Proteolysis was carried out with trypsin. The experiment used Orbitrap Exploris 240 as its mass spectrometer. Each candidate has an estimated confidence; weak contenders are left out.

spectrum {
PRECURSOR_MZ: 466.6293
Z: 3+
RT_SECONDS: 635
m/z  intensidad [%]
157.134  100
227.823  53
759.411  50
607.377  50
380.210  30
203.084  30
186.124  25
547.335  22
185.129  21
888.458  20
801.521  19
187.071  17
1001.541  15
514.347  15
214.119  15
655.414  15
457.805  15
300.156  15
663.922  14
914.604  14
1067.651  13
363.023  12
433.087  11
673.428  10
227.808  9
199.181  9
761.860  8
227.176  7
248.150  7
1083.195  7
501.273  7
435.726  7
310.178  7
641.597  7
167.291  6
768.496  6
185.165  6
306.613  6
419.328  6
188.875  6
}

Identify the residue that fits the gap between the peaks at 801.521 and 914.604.
That is a gap of 113.083, so it matches leucine or isoleucine (L/I) (residue mass 113.084).

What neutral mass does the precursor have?
The m/z less the proton mass (1.00728), all multiplied by 3, is 1396.866 Da.

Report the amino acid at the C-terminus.
Lysine (K)

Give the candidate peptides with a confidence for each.
1. ALGEILKDKGILK (99%)

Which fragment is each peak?
a2 157.13, b2 185.13, internal-LGE 300.16, y8++ 457.81, y9++ 514.35, y11++ 607.38, y6-H2O 655.41, y12++ 663.92, y6 673.43, y7 801.52, y8 914.60